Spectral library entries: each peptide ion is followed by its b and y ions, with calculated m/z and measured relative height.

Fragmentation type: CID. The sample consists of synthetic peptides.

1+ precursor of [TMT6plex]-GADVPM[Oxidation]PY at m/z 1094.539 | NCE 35
358.229 (I=40) "b2"
473.256 (I=909) "b3"
523.222 (I=60) "y4"
572.324 (I=999) "b4"
622.291 (I=30) "y5"
669.377 (I=60) "b5"
816.412 (I=300) "b6"
913.465 (I=60) "b7"

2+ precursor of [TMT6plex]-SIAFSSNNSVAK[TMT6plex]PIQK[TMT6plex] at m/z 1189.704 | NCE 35
376.276 (I=70) "y1"
430.286 (I=50) "b2"
501.323 (I=220) "b3"
504.334 (I=90) "y2"
617.418 (I=40) "y3"
648.392 (I=140) "b4"
664.937 (I=70) "y8²⁺"
714.471 (I=999) "y4"
735.424 (I=120) "b5"
778.980 (I=20) "y10²⁺"
822.456 (I=20) "b6"
832.972 (I=210) "b12²⁺"
866.012 (I=50) "y12²⁺"
936.499 (I=100) "b7"
938.041 (I=50) "b14²⁺"
939.546 (I=60) "y13²⁺"
975.065 (I=150) "y14²⁺"
1002.070 (I=40) "b15²⁺"
1031.607 (I=60) "y15²⁺"
1050.542 (I=130) "b8"
1071.729 (I=330) "y5"
1137.574 (I=160) "b9"
1142.766 (I=450) "y6"
1236.642 (I=130) "b10"
1241.835 (I=50) "y7"
1307.679 (I=200) "b11"
1328.867 (I=150) "y8"
1442.910 (I=50) "y9"
1556.952 (I=30) "y10"
1643.984 (I=40) "y11"
1664.937 (I=529) "b12"
1731.016 (I=80) "y12"
1875.074 (I=70) "b14"
1878.085 (I=60) "y13"
1949.122 (I=70) "y14"

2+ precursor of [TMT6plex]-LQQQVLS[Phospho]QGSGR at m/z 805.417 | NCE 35
232.140 (I=35) "y2"
319.172 (I=59) "y3"
343.254 (I=400) "b1"
376.194 (I=916) "y4"
442.205 (I=47) "y8²⁺"
471.313 (I=294) "b2"
504.252 (I=740) "y5"
506.235 (I=129) "y9²⁺"
570.264 (I=47) "y10²⁺"
599.371 (I=470) "b3"
634.293 (I=294) "y11²⁺"
671.251 (I=411) "y6"
727.430 (I=870) "b4"
784.335 (I=999) "y7"
826.498 (I=623) "b5"
883.403 (I=188) "y8"
939.582 (I=529) "b6"
1011.462 (I=71) "y9"
1106.581 (I=47) "b7"
1139.521 (I=12) "y10"
1234.639 (I=165) "b8"
1267.579 (I=94) "y11"
1291.661 (I=71) "b9"
1378.693 (I=24) "b10"
1435.714 (I=153) "b11"

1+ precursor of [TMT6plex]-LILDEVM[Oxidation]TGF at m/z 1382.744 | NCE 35
456.338 (I=120) "b2"
471.191 (I=20) "y4"
569.422 (I=160) "b3"
570.259 (I=50) "y5"
684.449 (I=859) "b4"
813.492 (I=799) "b5"
814.329 (I=30) "y7"
912.560 (I=999) "b6"
927.413 (I=20) "y8"
1040.497 (I=20) "y9"
1059.596 (I=410) "b7"
1160.643 (I=240) "b8"
1217.665 (I=150) "b9"

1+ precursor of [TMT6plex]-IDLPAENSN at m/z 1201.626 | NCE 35
343.254 (I=30) "b1"
458.281 (I=999) "b2"
571.365 (I=849) "b3"
631.268 (I=250) "y6"
668.418 (I=100) "b4"
739.455 (I=240) "b5"
744.352 (I=170) "y7"
859.379 (I=40) "y8"
868.498 (I=719) "b6"
982.541 (I=450) "b7"
1069.573 (I=440) "b8"

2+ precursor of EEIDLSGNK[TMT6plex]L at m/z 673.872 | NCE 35
259.092 (I=40) "b2"
372.177 (I=40) "b3"
430.774 (I=30) "y6²⁺"
487.203 (I=90) "b4"
488.287 (I=70) "y7²⁺"
489.360 (I=100) "y2"
544.829 (I=539) "y8²⁺"
600.288 (I=170) "b5"
603.403 (I=80) "y3"
608.325 (I=579) "b9²⁺"
609.351 (I=999) "y9²⁺"
660.424 (I=340) "y4"
687.320 (I=50) "b6"
744.341 (I=20) "b7"
747.456 (I=529) "y5"
858.384 (I=30) "b8"
860.540 (I=100) "y6"
975.567 (I=120) "y7"
1088.651 (I=20) "y8"

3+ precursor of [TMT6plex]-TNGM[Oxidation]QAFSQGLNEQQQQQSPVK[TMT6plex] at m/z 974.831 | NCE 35
376.276 (I=390) "y1"
445.261 (I=24) "b2"
458.277 (I=37) "y6²⁺"
475.344 (I=49) "y2"
502.282 (I=12) "b3"
522.306 (I=37) "y7²⁺"
572.397 (I=999) "y3"
586.335 (I=24) "y8²⁺"
649.318 (I=49) "b4"
650.365 (I=61) "y9²⁺"
659.429 (I=682) "y4"
714.886 (I=37) "y10²⁺"
771.907 (I=110) "y11²⁺"
777.376 (I=110) "b5"
787.488 (I=219) "y5"
828.449 (I=61) "y12²⁺"
848.413 (I=256) "b6"
856.960 (I=195) "y13²⁺"
915.546 (I=305) "y6"
920.989 (I=512) "y14²⁺"
964.505 (I=73) "y15²⁺"
995.482 (I=536) "b7"
1038.040 (I=73) "y16²⁺"
1043.605 (I=158) "y7"
1073.558 (I=61) "y17²⁺"
1082.514 (I=146) "b8"
1171.663 (I=122) "y8"
1210.572 (I=353) "b9"
1239.616 (I=37) "y20²⁺"
1267.594 (I=24) "b10"
1299.722 (I=73) "y9"
1380.678 (I=146) "b11"
1428.764 (I=24) "y10"
1494.721 (I=110) "b12"
1542.807 (I=24) "y11"
1623.763 (I=98) "b13"
1751.822 (I=73) "b14"
1879.881 (I=24) "b15"

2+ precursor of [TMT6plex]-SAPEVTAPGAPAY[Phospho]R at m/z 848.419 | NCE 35
317.202 (I=100) "b1"
388.239 (I=220) "b2"
418.149 (I=30) "y2"
489.186 (I=30) "y3"
586.238 (I=549) "y4"
614.335 (I=240) "b4"
654.803 (I=10) "y12²⁺"
657.276 (I=120) "y5"
690.321 (I=20) "y13²⁺"
713.403 (I=280) "b5"
714.297 (I=230) "y6"
811.350 (I=999) "y7"
814.451 (I=280) "b6"
882.387 (I=70) "y8"
885.488 (I=669) "b7"
982.541 (I=30) "b8"
983.435 (I=180) "y9"
1039.562 (I=70) "b9"
1082.503 (I=150) "y10"
1110.599 (I=420) "b10"
1211.546 (I=40) "y11"
1278.689 (I=10) "b12"
1308.598 (I=340) "y12"
1379.635 (I=40) "y13"
1521.719 (I=40) "b13"

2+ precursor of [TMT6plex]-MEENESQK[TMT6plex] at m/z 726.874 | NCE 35
360.708 (I=50) "y4²⁺"
361.211 (I=340) "b1"
376.276 (I=569) "y1"
417.730 (I=20) "y5²⁺"
482.251 (I=30) "y6²⁺"
490.253 (I=719) "b2"
504.334 (I=250) "y2"
546.772 (I=80) "y7²⁺"
591.366 (I=999) "y3"
619.296 (I=779) "b3"
720.409 (I=170) "y4"
733.339 (I=160) "b4"
834.452 (I=919) "y5"
862.381 (I=809) "b5"
949.413 (I=290) "b6"
963.494 (I=589) "y6"
1077.472 (I=370) "b7"
1092.537 (I=589) "y7"

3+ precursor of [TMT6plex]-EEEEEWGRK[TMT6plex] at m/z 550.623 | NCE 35
359.213 (I=57) "b1"
376.276 (I=132) "y1"
388.242 (I=999) "y4²⁺"
452.764 (I=584) "y5²⁺"
488.255 (I=75) "b2"
517.285 (I=302) "y6²⁺"
532.377 (I=38) "y2"
581.806 (I=151) "y7²⁺"
589.398 (I=19) "y3"
617.298 (I=226) "b3"
637.796 (I=94) "b8²⁺"
746.341 (I=735) "b4"
875.383 (I=396) "b5"